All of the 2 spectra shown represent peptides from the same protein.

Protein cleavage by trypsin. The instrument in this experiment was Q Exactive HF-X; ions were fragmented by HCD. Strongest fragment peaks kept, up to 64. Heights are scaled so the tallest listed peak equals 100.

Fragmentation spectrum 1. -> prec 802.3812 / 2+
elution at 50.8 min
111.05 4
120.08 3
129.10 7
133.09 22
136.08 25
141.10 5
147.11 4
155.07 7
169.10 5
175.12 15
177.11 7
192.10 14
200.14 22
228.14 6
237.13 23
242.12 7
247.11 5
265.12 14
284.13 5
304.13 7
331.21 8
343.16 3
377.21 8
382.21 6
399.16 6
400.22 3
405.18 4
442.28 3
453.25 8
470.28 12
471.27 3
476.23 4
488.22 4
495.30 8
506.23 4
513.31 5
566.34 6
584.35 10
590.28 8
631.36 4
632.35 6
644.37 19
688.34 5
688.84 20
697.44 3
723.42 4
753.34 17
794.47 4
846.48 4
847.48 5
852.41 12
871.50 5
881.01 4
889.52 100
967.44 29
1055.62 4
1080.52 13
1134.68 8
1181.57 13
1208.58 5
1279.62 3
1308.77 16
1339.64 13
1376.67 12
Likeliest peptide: YTGTTIDVYNWDR, almost certain, 99%
Fragment matches:
111.05 4 <?>
120.08 3 <?>
129.10 7 <?>
133.09 22 <?>
136.08 25 <Y immonium>
141.10 5 <?>
147.11 4 <?>
155.07 7 <?>
169.10 5 <?>
175.12 15 <y1>
177.11 7 <?>
192.10 14 <?>
200.14 22 <?>
228.14 6 <?>
237.13 23 <a2>
242.12 7 <?>
247.11 5 <b2-H2O>
265.12 14 <b2>
284.13 5 <?>
304.13 7 <b3-H2O>
331.21 8 <?>
343.16 3 <?>
377.21 8 <?>
382.21 6 <?>
399.16 6 <?>
400.22 3 <?>
405.18 4 <b4-H2O>
442.28 3 <?>
453.25 8 <?>
470.28 12 <?>
471.27 3 <?>
476.23 4 <y3>
488.22 4 <?>
495.30 8 <?>
506.23 4 <b5-H2O>
513.31 5 <?>
566.34 6 <?>
584.35 10 <?>
590.28 8 <y4>
631.36 4 <?>
632.35 6 <?>
644.37 19 <?>
688.34 5 <?>
688.84 20 <?>
697.44 3 <?>
723.42 4 <?>
753.34 17 <y5>
794.47 4 <?>
846.48 4 <?>
847.48 5 <?>
852.41 12 <y6>
871.50 5 <?>
881.01 4 <?>
889.52 100 <?>
967.44 29 <y7>
1055.62 4 <?>
1080.52 13 <y8>
1134.68 8 <?>
1181.57 13 <y9>
1208.58 5 <?>
1279.62 3 <?>
1308.77 16 <?>
1339.64 13 <y11>
1376.67 12 <?>

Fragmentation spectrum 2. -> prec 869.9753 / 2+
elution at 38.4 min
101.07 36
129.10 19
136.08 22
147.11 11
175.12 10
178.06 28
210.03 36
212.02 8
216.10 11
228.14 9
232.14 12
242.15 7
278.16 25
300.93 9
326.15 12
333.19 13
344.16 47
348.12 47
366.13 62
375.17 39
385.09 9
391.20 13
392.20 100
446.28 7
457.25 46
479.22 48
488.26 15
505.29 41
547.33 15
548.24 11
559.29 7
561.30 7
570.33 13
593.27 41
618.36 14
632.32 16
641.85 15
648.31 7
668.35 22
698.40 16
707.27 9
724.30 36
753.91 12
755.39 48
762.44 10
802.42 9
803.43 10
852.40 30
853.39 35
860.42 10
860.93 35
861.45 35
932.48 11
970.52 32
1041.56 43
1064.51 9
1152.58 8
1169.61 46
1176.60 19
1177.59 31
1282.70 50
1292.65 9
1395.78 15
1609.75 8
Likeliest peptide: NTQILQATNHATLTGR, almost certain, 99%
Fragment matches:
101.07 36 <Q immonium>
129.10 19 <?>
136.08 22 <?>
147.11 11 <?>
175.12 10 <y1>
178.06 28 <?>
210.03 36 <?>
212.02 8 <?>
216.10 11 <b2>
228.14 9 <?>
232.14 12 <y2>
242.15 7 <?>
278.16 25 <?>
300.93 9 <?>
326.15 12 <b3-H2O>
333.19 13 <y3>
344.16 47 <b3>
348.12 47 <?>
366.13 62 <?>
375.17 39 <?>
385.09 9 <?>
391.20 13 <?>
392.20 100 <?>
446.28 7 <y4>
457.25 46 <b4>
479.22 48 <?>
488.26 15 <?>
505.29 41 <?>
547.33 15 <y5>
548.24 11 <?>
559.29 7 <?>
561.30 7 <b10²⁺>
570.33 13 <b5>
593.27 41 <?>
618.36 14 <y6>
632.32 16 <?>
641.85 15 <y12²⁺>
648.31 7 <?>
668.35 22 <?>
698.40 16 <b6>
707.27 9 <?>
724.30 36 <?>
753.91 12 <y14-NH3²⁺>
755.39 48 <?>
762.44 10 <?>
802.42 9 <?>
803.43 10 <?>
852.40 30 <?>
853.39 35 <?>
860.42 10 <?>
860.93 35 <?>
861.45 35 <parent-NH3²⁺>
932.48 11 <?>
970.52 32 <y9>
1041.56 43 <y10>
1064.51 9 <?>
1152.58 8 <y11-NH3>
1169.61 46 <y11>
1176.60 19 <?>
1177.59 31 <?>
1282.70 50 <y12>
1292.65 9 <?>
1395.78 15 <y13>
1609.75 8 <?>

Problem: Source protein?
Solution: Penicillin-binding protein (KII88_04440, A0AB35FZD1, Leuconostoc gelidum).

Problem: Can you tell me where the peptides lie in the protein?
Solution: NTQILQATNHATLTGR (391-406), YTGTTIDVYNWDR (440-452).

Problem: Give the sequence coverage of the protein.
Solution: Sequence coverage is 4% (29 of 722 residues).